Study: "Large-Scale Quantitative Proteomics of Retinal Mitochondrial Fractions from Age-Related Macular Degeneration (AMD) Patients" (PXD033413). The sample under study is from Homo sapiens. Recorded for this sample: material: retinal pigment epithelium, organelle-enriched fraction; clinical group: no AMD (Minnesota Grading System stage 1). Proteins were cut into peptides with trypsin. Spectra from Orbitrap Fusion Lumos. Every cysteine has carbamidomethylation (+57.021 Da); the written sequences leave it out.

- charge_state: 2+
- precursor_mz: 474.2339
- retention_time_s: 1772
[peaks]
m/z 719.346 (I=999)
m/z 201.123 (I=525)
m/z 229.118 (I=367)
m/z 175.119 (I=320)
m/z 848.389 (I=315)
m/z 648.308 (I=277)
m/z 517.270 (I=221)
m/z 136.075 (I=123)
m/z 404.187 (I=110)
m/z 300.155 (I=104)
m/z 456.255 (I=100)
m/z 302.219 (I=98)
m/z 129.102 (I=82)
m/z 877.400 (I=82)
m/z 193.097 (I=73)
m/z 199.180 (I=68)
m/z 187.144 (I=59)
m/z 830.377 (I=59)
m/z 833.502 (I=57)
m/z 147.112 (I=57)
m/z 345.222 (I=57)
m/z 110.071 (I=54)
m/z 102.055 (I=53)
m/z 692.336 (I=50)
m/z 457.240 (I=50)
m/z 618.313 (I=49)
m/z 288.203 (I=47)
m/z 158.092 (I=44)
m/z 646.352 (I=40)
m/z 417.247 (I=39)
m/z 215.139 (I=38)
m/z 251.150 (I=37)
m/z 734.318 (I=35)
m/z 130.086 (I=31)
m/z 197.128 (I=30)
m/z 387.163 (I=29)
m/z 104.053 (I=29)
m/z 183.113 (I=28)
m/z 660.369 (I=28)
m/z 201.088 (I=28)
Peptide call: VEAMLNDR
Probability: 99%
Competing matches: none in contention
Elemental formula: C38H66N12O14S | Theoretical neutral mass: 946.4542 Da | Mass error: -1.0 ppm | Explained intensity: 71% | Backbone bonds with an ion: 6 of 7 | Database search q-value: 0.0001
Peak identities:
* 175.119 = y1 +R
* 404.187 = y3 +ND
* 517.270 = y4 +L
* 648.308 = y5 +M
* 719.346 = y6 +A
* 848.389 = y7 +E
* 229.118 = b2 +VE
* 300.155 = b3 +A
* 158.092 = y1-NH3
* 387.163 = y3-NH3
* 830.377 = y7-H2O
* 201.123 = a2
* 102.055 = imm(E)
* 104.053 = imm(M)